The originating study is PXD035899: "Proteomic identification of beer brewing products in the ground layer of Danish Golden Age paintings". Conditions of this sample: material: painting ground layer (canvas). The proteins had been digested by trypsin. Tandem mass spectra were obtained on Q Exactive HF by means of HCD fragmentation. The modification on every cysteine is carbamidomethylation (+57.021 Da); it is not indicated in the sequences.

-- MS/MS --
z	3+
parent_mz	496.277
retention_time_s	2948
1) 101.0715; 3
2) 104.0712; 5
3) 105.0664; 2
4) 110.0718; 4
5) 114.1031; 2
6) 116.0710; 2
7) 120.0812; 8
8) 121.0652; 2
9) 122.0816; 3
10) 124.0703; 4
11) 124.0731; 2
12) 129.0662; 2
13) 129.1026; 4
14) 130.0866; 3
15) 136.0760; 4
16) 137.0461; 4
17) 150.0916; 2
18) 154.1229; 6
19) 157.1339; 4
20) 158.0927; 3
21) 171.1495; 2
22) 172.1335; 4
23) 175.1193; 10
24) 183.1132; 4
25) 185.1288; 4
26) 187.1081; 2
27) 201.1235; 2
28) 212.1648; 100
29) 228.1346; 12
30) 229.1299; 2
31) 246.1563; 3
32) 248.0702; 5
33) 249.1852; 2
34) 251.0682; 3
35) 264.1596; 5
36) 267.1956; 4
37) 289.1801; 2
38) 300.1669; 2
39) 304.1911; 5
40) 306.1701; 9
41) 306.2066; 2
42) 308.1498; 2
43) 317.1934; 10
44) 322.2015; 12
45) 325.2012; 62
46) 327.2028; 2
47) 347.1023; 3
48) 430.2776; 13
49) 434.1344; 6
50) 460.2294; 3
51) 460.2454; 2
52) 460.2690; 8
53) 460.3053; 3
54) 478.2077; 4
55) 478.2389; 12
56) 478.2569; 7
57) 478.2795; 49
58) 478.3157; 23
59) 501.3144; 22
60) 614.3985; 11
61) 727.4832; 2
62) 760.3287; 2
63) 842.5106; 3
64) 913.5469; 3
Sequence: GAVVSCADILALAAR, probability 99%
Chemical formula: C63H111N19O20S | Calculated mass: 1485.7973 Da | Cleavages seen: 12 of 14 | Measured neutral mass: 1485.809 Da
Matched peaks: 101.0715 a2, 129.0662 b2, 158.0927 y1-NH3, 175.1193 y1, 228.1346 b3, 229.1299 y2-NH3, 246.1563 y2, 300.1669 y3-NH3, 317.1934 y3, 327.2028 b4, 347.1023 int CAD, 430.2776 y4, 434.1344 int SCAD, 501.3144 y5, 614.3985 y6, 727.4832 y7, 760.3287 b8, 842.5106 y8, 913.5469 y9